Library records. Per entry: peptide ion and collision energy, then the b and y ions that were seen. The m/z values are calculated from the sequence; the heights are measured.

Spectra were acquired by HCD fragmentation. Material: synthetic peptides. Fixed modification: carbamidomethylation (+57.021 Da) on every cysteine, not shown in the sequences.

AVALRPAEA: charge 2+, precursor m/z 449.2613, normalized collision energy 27
171.113 27 b2; 242.150 6 b3; 387.187 4 y4; 404.737 1 b8(2+); 413.743 1 y8(2+)
511.335 5 b5; 543.289 6 y5; 656.373 16 y6; 679.425 2 b7; 727.410 100 y7
808.468 3 b8; 826.478 2 y8

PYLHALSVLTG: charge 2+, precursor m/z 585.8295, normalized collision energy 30
177.087 100 y2; 261.123 9 b2; 290.171 12 y3; 291.655 2 b5(2+); 348.197 7 b6(2+)
374.207 5 b3; 391.713 28 b7(2+); 441.248 22 b8(2+); 497.790 9 b9(2+); 511.266 9 b4
548.313 14 b10(2+); 582.303 18 b5; 695.388 26 b6; 782.420 32 b7; 881.488 45 b8
994.572 33 b9

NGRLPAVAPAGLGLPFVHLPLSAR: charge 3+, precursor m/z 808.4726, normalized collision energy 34
175.119 16 y1; 328.173 6 b3; 333.188 2 y3; 390.230 8 b8(2+); 397.238 9 y7(2+)
438.756 7 b9(2+); 441.257 6 b4; 446.772 6 y8(2+); 474.275 7 b10(2+); 502.785 19 b11(2+)
520.306 4 y9(2+); 538.310 4 b5; 543.325 68 y5; 559.327 8 b12(2+); 568.832 32 y10(2+)
587.838 14 b13(2+); 609.347 6 b6; 656.409 31 y6; 708.415 23 b7; 710.427 3 y13(2+)
766.441 3 b16(2+); 779.452 60 b8; 793.468 49 y7; 822.983 2 y16(2+); 892.536 14 y8
947.542 6 b10; 1004.564 26 b11; 1039.605 13 y9; 1089.631 5 b22(2+); 1117.648 6 b12
1136.657 100 y10; 1174.669 29 b13; 1249.742 2 y11; 1287.753 23 b14; 1306.763 10 y12
1476.869 2 y14; 1644.958 2 y16

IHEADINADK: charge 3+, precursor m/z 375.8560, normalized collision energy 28
147.113 20 y1; 224.114 2 y4(2+); 226.119 6 b4(2+); 251.150 44 b2; 262.140 27 y2
280.656 2 y5(2+); 283.632 6 b5(2+); 333.177 36 y3; 380.193 27 b3; 447.220 57 y4
451.230 15 b4; 560.304 4 y5; 566.257 100 b5; 679.341 8 b6

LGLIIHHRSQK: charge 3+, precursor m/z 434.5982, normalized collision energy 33
147.113 26 y1; 171.113 29 b2; 275.171 1 y2; 284.197 50 b3; 328.185 8 y5(2+)
362.203 8 y3; 396.715 93 y6(2+); 397.281 4 b4; 453.257 54 y7(2+); 509.799 44 y8(2+)
518.305 25 y4; 566.341 23 y9(2+); 594.852 99 y10(2+); 655.363 100 y5; 792.422 93 y6
905.506 41 y7; 1018.590 8 y8

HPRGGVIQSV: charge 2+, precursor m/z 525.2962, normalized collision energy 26
118.086 5 y1; 205.118 32 y2; 235.119 5 b2; 333.177 9 y3; 359.211 9 b7(2+)
423.241 100 b8(2+); 456.767 9 y9(2+); 466.757 64 b9(2+); 604.331 14 b6; 717.415 41 b7
815.473 5 y8; 845.474 32 b8; 912.526 32 y9

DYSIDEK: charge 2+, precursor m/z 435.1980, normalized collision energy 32
147.113 20 y1; 276.155 49 y2; 279.098 13 b2; 366.130 3 b3; 391.182 46 y3
504.266 18 y4; 591.298 100 y5; 754.362 2 y6

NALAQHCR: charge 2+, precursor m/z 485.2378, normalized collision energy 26
175.119 4 y1; 186.087 41 b2; 299.171 42 b3; 335.150 15 y2; 336.156 10 y5(2+)
370.208 10 b4; 392.698 63 y6(2+); 428.216 26 y7(2+); 472.209 27 y3; 498.267 3 b5
600.267 37 y4; 635.326 4 b6; 671.304 100 y5; 784.388 44 y6; 795.357 3 b7
855.425 2 y7

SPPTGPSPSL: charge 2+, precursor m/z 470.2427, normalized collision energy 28
132.102 78 y1; 185.092 66 b2; 219.134 18 y2; 282.145 8 b3; 316.187 95 y3
383.193 11 b4; 403.219 3 y4; 440.214 26 b5; 500.271 5 y5; 537.267 18 b6
557.293 7 y6; 624.299 100 b7; 658.341 3 y7; 721.352 6 b8; 755.393 24 y8
808.384 54 b9

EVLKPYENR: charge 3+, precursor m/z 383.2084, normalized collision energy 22
175.119 2 y1; 229.118 2 b2; 289.162 17 y2; 339.664 61 y5(2+); 403.711 100 y6(2+)
418.204 20 y3; 460.253 50 y7(2+); 509.788 4 y8(2+); 581.268 9 y4; 678.321 62 y5

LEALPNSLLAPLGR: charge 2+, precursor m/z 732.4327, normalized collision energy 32
175.119 2 y1; 232.140 1 y2; 243.134 53 b2; 314.171 91 b3; 427.255 4 b4
442.277 20 y4; 513.314 17 y5; 519.309 17 y10(2+); 575.851 3 y11(2+); 626.398 16 y6
739.482 6 y7; 826.515 9 y8; 940.557 7 y9; 1037.610 100 y10; 1150.694 3 y11
1221.731 6 y12

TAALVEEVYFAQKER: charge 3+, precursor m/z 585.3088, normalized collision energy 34
173.092 46 b2; 175.119 17 y1; 244.129 35 b3; 304.162 4 y2; 316.180 2 y5(2+)
357.213 7 b4; 389.714 5 y6(2+); 432.257 7 y3; 456.282 2 b5; 471.246 11 y7(2+)
520.780 7 y8(2+); 560.315 16 y4; 585.301 100 y9(2+); 631.352 26 y5; 649.822 19 y10(2+)
699.357 18 y11(2+); 714.367 3 b7; 755.899 6 y12(2+); 778.421 32 y6; 791.417 8 y13(2+)
813.435 9 b8; 826.936 2 y14(2+); 941.484 48 y7; 1040.552 18 y8; 1169.595 13 y9
1298.638 14 y10; 1397.706 3 y11